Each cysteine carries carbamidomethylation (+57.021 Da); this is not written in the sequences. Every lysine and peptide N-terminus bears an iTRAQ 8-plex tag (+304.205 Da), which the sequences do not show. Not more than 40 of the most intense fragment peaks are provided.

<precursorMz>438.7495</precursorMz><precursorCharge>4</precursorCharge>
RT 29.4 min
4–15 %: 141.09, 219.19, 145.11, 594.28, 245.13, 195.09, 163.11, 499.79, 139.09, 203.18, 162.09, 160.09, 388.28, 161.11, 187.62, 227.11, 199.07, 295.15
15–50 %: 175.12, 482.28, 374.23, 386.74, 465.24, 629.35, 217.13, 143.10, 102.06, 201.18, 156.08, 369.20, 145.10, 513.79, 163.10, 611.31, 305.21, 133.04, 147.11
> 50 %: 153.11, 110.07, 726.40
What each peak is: E immonium 102.06, H immonium 110.07, C(cam) immonium 133.04, y1 175.12, y2-NH3 295.15, y3 369.20, b1 465.24, y4 482.28, b3(2+) 513.79, b2 594.28, y5 629.35, y6 726.40
Call: CEKPFLGHR (high)
Mods: only the fixed ones
Chemical formula: C64[13C]14H126N22[15N]2O19S
Calculated monoisotopic mass: 1750.9762 Da
Error: -4.2 ppm
Bonds covered: 7 of 8
Residues the ladder does not order: G7-H8

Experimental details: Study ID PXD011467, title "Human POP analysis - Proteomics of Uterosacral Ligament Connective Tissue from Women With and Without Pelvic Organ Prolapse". The specimen is from Homo sapiens. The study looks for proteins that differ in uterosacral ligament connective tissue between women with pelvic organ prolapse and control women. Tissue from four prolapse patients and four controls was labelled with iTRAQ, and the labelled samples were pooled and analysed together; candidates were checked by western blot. Experimental condition: material: uterosacral ligament connective tissue. Peptides were generated by digestion with trypsin. Instrument of acquisition: Q Exactive.